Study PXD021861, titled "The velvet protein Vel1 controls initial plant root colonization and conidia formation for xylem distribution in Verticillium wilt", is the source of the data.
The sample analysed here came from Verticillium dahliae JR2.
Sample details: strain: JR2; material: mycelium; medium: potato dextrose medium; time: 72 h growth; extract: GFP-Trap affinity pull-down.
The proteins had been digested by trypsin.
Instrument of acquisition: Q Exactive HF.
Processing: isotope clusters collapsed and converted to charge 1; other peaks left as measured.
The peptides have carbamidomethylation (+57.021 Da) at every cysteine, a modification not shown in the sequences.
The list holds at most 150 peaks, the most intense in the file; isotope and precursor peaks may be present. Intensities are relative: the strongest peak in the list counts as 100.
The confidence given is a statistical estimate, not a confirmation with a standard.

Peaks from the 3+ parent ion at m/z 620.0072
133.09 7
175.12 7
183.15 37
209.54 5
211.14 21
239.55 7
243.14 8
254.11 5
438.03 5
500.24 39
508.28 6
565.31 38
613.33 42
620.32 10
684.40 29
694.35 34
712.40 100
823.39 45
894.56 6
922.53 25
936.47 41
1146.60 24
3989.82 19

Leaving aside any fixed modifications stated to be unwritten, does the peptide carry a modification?
The answer is no.

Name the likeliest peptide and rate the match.
RLDDLVPILEEGFVSR (prob. 99%)

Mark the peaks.
175.12  y1
508.28  y4
565.31  y5
694.35  y6
823.39  y7
936.47  y8
1146.60  y10
500.24  b4
613.33  b5
712.40  b6
922.53  b8
684.40  a6
183.15  internal PI-CO
211.14  internal PI
243.14  internal LE

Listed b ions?
b4, b5, b6 and b8.

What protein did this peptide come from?
HAD superfamily hydrolase (BJF96_g7263, A0A2J8EG67), residues 220 to 235.

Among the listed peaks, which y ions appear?
y1, y4, y5, y6, y7, y8 and y10.